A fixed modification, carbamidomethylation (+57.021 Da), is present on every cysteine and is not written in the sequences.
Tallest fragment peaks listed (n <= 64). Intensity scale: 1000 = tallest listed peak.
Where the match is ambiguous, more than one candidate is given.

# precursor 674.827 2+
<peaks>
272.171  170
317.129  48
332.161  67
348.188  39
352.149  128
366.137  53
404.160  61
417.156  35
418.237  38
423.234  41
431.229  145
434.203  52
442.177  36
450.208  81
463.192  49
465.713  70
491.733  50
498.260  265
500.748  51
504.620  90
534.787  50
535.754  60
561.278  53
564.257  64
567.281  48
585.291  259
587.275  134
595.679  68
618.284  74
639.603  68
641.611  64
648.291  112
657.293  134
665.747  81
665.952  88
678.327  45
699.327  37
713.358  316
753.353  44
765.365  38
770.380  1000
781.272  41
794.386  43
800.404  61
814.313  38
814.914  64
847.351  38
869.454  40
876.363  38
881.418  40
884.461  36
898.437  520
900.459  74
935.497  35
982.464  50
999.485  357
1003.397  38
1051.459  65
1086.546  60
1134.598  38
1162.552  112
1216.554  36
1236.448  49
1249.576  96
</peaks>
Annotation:
* 272.17 = y2 +PR
* 498.26 = y4 +PE
* 585.29 = y5 +S
* 713.36 = y6 +Q
* 770.38 = y7 +G
* 898.44 = y8 +Q
* 999.49 = y9 +T
* 1162.55 = y10 +Y
* 1249.58 = y11 +S
* 567.28 = y5-H2O
* 753.35 = y7-NH3
* 881.42 = y8-NH3
* 982.46 = y9-NH3
* 491.73 = y9-NH3++
* 332.16 = b3-H2O
* 618.28 = b6-H2O
* 352.15 = int(SYT)
ID: VSYTQGQSPEPR
Estimated probability: 99%
Also possible: n/a
PTMs: none
Matched intensity: 56%
Cleavages seen: 9 of 11
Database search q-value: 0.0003
Neutral mass: 1347.639 Da

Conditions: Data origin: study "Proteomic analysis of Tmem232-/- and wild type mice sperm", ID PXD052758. The sample is from Mus musculus. Digestion enzyme: trypsin. What were the spectra measured on? timsTOF Pro. Peaks come from MaxQuant's processed lists, in which most multiply charged fragments are given as 1+.